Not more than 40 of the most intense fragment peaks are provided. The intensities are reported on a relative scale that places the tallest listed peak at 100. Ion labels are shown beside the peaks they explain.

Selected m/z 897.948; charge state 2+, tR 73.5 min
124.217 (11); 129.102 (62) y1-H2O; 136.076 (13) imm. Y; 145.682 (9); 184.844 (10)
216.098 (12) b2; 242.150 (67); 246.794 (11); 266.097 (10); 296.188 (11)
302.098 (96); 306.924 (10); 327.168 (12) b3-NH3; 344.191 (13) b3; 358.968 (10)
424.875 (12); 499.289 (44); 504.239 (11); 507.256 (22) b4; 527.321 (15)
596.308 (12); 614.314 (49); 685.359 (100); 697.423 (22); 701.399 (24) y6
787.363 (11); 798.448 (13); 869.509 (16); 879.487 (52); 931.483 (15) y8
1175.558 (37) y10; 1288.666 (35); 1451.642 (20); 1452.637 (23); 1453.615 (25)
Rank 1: TNKYIDETEPWSLAK, fairly confident
Modified residues: none; Formula: C81H123N19O27; Theoretical neutral mass: 1793.8836 Da; Share of listed intensity explained: 23%; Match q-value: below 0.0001; Protein match: Methionine--tRNA ligase (metG, A0A3Q8C8S7); Protein positions: 432-446; Species: Liquorilactobacillus hordei; Precursor neutral mass: 1793.881 Da; Order not shown by the fragments: T1-N2, D6-E7, T8-E9, P10-K15

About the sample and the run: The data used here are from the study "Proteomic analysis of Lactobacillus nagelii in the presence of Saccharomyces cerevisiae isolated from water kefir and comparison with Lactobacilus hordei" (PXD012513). Conditions of this sample: organism: Liquorilactobacillus hordei; strain: TMW 1.1822; material: whole culture cells; treatment: none (single culture); time: 10 hour; medium: water kefir medium. Digest: trypsin. Measured on Q Exactive HF (HCD).